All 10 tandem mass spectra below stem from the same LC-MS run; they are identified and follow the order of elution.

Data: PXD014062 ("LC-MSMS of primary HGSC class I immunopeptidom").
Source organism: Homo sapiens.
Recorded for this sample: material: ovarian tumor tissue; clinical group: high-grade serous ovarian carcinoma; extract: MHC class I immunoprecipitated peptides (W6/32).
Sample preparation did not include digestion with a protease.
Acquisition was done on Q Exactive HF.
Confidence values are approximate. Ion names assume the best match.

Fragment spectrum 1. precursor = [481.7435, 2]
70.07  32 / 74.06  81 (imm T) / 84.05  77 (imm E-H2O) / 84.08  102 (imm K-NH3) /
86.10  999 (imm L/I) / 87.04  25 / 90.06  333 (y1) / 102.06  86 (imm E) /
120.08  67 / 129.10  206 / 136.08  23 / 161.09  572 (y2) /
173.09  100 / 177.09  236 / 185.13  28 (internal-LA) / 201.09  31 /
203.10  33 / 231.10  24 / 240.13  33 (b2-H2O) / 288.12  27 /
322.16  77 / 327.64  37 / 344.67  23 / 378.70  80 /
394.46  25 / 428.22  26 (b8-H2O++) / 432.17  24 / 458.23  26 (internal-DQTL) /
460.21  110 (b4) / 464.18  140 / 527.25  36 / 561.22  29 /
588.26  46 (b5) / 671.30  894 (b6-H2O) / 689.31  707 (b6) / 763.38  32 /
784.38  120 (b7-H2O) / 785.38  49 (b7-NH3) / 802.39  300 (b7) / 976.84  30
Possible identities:
#1 KESDQTLAA	99%
Formula: C39H67N11O17
Matched intensity: 77%
Bonds covered: 5 of 8
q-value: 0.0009
Protein's organism: Homo sapiens

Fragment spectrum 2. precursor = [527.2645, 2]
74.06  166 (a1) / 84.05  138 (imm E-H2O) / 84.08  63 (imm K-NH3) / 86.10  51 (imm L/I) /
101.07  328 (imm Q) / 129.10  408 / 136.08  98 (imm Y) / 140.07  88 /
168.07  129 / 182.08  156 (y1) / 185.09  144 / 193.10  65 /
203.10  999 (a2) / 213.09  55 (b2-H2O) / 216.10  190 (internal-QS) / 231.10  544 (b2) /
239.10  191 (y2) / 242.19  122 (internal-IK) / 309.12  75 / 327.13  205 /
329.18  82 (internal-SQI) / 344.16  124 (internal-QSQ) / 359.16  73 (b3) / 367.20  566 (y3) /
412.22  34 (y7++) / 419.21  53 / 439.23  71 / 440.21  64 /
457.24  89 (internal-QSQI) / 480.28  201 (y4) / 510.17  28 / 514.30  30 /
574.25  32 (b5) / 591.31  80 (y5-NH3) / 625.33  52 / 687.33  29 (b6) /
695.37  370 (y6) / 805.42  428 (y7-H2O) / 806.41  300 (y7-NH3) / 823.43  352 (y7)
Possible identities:
#1 TEQSQIKGY	99%
Formula: C45H72N12O17
Matched intensity: 81%
Bonds covered: 6 of 8
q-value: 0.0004
Protein's organism: Homo sapiens

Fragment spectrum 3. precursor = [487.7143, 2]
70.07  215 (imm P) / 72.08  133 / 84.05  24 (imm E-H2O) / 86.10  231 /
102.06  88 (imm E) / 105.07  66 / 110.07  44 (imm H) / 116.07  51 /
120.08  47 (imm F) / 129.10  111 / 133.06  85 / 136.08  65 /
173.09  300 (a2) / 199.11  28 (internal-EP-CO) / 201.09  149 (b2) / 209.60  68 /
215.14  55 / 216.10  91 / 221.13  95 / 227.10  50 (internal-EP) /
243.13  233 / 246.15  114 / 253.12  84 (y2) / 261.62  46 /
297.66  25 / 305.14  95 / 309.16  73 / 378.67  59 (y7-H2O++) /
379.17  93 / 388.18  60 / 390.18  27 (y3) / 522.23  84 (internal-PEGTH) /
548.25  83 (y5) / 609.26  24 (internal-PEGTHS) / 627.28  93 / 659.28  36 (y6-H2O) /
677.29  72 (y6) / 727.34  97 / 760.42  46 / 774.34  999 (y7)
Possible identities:
#1 AEPEGTHSF	99%
Formula: C42H59N11O16
Matched intensity: 54%
Bonds covered: 5 of 8
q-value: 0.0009
Protein's organism: Homo sapiens

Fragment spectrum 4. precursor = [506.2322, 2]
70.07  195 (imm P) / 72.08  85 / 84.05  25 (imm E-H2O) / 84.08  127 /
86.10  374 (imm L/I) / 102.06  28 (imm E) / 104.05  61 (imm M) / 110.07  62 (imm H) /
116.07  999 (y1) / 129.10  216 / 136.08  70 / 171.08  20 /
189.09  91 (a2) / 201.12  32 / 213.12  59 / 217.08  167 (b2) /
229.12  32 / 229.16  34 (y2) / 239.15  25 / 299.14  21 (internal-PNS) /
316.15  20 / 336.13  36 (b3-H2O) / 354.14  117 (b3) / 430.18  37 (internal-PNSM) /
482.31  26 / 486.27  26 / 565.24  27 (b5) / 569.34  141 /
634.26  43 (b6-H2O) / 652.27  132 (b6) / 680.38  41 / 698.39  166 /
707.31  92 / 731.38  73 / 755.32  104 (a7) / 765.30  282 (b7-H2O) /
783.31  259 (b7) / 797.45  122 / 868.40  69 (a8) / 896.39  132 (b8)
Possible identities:
#1 SEHPNSMIP	99%
Formula: C42H66N12O15S
Matched intensity: 71%
Bonds covered: 6 of 8
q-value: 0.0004
Protein's organism: Homo sapiens

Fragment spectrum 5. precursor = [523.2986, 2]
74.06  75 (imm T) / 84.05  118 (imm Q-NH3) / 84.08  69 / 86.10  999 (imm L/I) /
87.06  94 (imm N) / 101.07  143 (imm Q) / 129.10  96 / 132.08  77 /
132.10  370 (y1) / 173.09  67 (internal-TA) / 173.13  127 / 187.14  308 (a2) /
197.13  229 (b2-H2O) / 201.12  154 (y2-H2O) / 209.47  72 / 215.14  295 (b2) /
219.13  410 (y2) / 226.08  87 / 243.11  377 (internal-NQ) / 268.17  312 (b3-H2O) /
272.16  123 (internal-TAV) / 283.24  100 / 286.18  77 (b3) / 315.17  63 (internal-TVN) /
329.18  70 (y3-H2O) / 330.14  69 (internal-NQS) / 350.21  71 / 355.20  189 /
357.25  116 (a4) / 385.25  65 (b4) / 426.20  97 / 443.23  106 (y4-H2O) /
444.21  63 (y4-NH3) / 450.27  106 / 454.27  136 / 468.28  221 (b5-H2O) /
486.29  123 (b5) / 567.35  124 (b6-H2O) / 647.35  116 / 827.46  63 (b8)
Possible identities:
#1 ITAVTVNQSL	99%
Formula: C45H80N12O16
Matched intensity: 80%
Bonds covered: 6 of 9
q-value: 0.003
Protein's organism: Homo sapiens

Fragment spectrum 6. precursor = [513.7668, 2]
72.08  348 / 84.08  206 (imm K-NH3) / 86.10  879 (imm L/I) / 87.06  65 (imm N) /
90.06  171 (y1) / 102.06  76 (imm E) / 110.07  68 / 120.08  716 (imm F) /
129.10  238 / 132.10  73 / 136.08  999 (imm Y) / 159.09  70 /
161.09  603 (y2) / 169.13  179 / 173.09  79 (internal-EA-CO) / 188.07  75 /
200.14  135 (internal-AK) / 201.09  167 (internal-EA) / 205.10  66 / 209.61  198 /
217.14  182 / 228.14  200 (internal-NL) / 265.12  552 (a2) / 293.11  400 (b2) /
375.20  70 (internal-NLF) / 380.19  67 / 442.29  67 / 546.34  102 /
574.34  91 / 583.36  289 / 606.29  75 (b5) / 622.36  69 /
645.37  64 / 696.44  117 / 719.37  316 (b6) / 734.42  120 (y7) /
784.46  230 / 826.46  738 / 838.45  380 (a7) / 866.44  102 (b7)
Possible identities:
#1 YEAKNLFAA	99%
Formula: C48H71N11O14
Matched intensity: 65%
Bonds covered: 5 of 8
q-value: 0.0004
Protein's organism: Homo sapiens

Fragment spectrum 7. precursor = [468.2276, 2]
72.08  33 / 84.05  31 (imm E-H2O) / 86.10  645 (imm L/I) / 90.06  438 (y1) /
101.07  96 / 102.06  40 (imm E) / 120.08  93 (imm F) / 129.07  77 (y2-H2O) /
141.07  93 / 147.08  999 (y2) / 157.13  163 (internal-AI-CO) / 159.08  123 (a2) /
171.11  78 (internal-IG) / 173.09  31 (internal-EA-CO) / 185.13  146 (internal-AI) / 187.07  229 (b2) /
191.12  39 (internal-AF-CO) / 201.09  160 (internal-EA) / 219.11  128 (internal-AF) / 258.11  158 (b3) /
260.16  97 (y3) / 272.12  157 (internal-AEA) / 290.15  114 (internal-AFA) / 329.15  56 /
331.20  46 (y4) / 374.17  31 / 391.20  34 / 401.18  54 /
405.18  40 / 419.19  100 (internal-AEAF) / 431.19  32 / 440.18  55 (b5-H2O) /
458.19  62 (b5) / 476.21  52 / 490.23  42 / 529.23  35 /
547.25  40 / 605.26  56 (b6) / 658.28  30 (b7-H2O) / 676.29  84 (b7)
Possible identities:
#1 GEAEAFAIGA	99%
Formula: C41H62N10O15
Matched intensity: 87%
Bonds covered: 7 of 9
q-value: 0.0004
Protein's organism: Homo sapiens

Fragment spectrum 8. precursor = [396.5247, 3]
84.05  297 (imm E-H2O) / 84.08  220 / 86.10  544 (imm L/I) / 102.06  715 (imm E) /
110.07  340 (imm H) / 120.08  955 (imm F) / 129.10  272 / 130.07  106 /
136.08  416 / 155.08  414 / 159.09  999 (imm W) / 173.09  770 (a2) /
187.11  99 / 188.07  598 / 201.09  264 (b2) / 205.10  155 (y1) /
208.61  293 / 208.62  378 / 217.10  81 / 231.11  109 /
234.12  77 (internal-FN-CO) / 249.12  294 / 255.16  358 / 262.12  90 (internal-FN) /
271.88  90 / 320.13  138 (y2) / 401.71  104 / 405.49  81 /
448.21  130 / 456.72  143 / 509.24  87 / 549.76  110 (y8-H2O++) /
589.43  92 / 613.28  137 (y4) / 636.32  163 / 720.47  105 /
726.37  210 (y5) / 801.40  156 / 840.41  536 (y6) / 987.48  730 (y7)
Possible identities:
#1 AEFNLRHDW	99%
Formula: C54H74N16O15
Matched intensity: 60%
Bonds covered: 6 of 8
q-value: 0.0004
Protein's organism: Homo sapiens

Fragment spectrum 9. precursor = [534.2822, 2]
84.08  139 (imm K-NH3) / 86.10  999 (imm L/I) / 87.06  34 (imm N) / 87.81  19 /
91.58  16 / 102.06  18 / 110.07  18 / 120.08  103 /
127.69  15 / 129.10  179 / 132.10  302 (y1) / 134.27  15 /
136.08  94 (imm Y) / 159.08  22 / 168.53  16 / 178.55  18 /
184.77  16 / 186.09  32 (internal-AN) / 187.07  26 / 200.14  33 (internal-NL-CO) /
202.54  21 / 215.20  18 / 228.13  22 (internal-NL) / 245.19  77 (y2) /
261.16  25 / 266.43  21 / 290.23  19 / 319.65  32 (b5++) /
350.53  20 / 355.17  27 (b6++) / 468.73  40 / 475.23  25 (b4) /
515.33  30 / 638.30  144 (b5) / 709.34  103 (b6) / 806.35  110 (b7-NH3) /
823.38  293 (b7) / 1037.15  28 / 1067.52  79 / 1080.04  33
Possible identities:
#1 KMSQYANLL	99%
Formula: C47H78N12O14S
Matched intensity: 75%
Bonds covered: 5 of 8
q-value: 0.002
Protein's organism: Homo sapiens

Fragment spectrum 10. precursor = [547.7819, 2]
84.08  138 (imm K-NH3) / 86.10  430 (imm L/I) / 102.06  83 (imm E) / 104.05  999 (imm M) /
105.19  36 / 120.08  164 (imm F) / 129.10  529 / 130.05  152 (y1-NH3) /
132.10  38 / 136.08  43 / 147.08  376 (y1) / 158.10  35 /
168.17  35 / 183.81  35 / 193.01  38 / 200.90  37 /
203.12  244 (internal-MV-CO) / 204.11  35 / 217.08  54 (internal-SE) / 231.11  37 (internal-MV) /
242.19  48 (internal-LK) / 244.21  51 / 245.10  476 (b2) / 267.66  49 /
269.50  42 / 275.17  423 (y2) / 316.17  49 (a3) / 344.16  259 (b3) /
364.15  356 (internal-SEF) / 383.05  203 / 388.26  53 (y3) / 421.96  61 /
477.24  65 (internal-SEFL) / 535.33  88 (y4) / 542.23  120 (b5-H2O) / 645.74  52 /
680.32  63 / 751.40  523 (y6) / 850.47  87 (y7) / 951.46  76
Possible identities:
#1 (ac)-AMVSEFLKQ	99%
Formula: C49H79N11O15S
Matched intensity: 78%
Bonds covered: 6 of 8
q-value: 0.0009
Protein's organism: Homo sapiens